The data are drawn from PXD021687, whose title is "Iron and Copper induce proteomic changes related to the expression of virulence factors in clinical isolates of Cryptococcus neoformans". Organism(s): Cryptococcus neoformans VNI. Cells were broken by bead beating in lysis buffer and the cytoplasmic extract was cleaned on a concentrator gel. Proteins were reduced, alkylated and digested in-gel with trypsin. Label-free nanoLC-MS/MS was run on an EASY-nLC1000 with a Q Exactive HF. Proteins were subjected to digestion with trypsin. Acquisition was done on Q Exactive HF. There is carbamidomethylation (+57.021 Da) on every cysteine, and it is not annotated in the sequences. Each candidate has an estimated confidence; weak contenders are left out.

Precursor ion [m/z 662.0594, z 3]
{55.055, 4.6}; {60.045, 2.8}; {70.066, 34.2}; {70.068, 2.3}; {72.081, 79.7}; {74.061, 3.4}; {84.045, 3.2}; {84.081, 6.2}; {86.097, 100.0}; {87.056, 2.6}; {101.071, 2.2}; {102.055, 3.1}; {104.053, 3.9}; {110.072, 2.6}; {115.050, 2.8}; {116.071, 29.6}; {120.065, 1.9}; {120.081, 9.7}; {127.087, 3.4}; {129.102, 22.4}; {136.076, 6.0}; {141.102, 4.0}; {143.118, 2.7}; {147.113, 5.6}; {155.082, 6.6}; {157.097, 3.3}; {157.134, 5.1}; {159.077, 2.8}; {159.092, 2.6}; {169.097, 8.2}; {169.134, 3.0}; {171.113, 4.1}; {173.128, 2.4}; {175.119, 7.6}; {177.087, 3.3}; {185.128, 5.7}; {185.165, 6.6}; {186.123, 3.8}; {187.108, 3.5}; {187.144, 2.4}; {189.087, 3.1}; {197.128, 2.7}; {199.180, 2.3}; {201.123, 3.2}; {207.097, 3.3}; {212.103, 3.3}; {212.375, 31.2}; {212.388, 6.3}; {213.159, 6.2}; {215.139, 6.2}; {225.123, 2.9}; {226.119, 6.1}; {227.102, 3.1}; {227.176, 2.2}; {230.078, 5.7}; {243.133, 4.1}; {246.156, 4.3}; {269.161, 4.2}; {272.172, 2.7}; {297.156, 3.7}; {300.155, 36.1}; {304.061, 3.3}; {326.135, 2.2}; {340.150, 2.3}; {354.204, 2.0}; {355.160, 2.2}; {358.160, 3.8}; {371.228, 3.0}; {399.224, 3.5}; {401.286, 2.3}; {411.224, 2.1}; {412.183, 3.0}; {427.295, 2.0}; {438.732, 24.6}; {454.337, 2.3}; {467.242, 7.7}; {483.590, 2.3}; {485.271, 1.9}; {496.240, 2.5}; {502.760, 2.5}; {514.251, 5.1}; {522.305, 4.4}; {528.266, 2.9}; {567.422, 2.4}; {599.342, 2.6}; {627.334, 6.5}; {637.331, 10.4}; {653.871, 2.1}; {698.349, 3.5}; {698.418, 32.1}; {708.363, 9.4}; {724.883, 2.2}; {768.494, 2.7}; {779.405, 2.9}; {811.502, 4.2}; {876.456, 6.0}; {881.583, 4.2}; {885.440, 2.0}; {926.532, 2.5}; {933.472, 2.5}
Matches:
- KVLLLGSGLVAGPAADYIAR (0.99)
Chemical formula: C91H154N24O25; Backbone bonds with an ion: 13 of 19; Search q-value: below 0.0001; Source protein: Spermidine synthase (CNAG_03476, J9VTF4); Location: 308-327; Residues the ladder does not order: K1-L4, G6-G8, Y17-I18
Annotated peaks: imm L/I at 86.097, imm V at 72.081, imm P at 70.066, y8(2+) at 438.732, y5 at 637.331, y6 at 708.363, int. PA at 169.097, y9(2+) at 467.242, y1 at 175.119, int. GP at 155.082, int. VL-CO at 185.165, int. VL at 213.159, imm K-NH3 at 84.081, int. AGP at 226.119, y8 at 876.456, imm Y at 136.076, int. IA at 185.128, int. IA-CO at 157.134, y4 at 522.305, y2 at 246.156, b9 at 881.583, int. LG at 171.113, int. PA-CO at 141.102, int. AGPA at 297.156, int. GP-CO at 127.087, int. LLGS at 371.228, y7 at 779.405, imm S at 60.045, int. LG-CO at 143.118, b8 at 768.494, y10(2+) at 502.760, y9 at 933.472, b5 at 567.422, int. LL-CO at 199.180, b4 at 454.337, int. LL at 227.176, int. PAAD at 355.160